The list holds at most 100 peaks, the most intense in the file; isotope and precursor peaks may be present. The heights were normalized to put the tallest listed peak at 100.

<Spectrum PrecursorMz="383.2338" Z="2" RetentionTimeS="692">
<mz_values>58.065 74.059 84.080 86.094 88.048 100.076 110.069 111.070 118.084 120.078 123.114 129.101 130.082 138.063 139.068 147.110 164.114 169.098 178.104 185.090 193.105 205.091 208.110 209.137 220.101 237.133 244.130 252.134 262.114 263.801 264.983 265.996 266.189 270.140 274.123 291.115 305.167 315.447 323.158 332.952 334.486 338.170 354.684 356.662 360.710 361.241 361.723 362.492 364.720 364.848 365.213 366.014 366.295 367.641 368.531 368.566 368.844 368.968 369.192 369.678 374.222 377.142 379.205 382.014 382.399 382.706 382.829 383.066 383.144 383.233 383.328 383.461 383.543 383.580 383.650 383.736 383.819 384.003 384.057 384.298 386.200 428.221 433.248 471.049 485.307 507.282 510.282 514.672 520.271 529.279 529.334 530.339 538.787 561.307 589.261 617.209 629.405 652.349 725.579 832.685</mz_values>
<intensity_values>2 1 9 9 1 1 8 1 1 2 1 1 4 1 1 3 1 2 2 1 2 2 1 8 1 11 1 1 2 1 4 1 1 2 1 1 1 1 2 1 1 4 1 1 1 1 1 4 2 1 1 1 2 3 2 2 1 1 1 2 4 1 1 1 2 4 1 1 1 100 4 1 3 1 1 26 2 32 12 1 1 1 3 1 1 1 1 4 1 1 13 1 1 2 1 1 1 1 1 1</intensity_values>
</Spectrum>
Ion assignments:
m/z 361.241: y3 +TLK
m/z 529.334: y5 +PA
m/z 237.133: b2 +HV
m/z 129.101: y1-H2O
m/z 209.137: a2
m/z 374.222: precursor-H2O++
m/z 383.233: precursor++
m/z 74.059: T immonium
m/z 84.080: K-NH3 immonium
m/z 86.094: L/I immonium
m/z 110.069: H immonium
m/z 530.339: y5 iso1
First choice: HVPATLK
Chance of being right: 0.70
Next best: none of these (0.30)

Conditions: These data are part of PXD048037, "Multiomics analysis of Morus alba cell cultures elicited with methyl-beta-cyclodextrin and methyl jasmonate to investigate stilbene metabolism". Organism(s): Morus alba. Sample conditions: material: suspension culture cells; extract: total protein, phenol extraction, tryptic digest. Peptides were generated by digestion with trypsin. Fragment spectra were generated by CID and measured on 6550 iFunnel Q-TOF LC/MS.